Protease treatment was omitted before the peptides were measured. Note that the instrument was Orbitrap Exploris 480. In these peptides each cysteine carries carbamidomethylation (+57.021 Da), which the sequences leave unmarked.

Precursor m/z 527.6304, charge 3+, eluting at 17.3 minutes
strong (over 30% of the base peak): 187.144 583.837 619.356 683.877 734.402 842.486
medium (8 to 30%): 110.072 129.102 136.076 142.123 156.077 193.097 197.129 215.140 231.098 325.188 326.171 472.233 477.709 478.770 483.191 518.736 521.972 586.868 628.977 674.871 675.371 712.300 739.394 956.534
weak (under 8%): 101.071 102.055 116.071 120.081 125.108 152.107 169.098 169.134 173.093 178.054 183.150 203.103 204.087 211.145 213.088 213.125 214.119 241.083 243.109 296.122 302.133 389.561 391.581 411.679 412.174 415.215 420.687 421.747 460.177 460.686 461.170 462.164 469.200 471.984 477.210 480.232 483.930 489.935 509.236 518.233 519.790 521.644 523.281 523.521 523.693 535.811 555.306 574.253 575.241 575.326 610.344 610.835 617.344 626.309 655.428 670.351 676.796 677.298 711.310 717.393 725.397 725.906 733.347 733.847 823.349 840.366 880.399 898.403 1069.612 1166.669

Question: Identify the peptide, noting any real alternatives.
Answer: LTEAPLNPKANREK (confidence 0.99)

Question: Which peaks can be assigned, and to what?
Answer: immonium E = 102.055, y1-H2O = 129.102, int. AP = 169.098, int. PL-CO = 183.150, a2 = 187.144, b2-H2O = 197.129, int. TE-CO = 203.103, int. PL = 211.145, int. TE-H2O = 213.088, b2 = 215.140, int. TE = 231.098, int. TEA = 302.133, int. PLN = 325.188, b3-H2O = 326.171, y7++ = 421.747, y8++ = 478.770, y13+++ = 489.935, y10++ = 583.837, y5 = 617.344, y11++ = 619.356, y12-H2O++ = 674.871, y12-NH3++ = 675.371, y12++ = 683.877, y13-H2O++ = 725.397, y13++ = 734.402, b7 = 739.394, y7 = 842.486, y8 = 956.534, y9 = 1069.612, y10 = 1166.669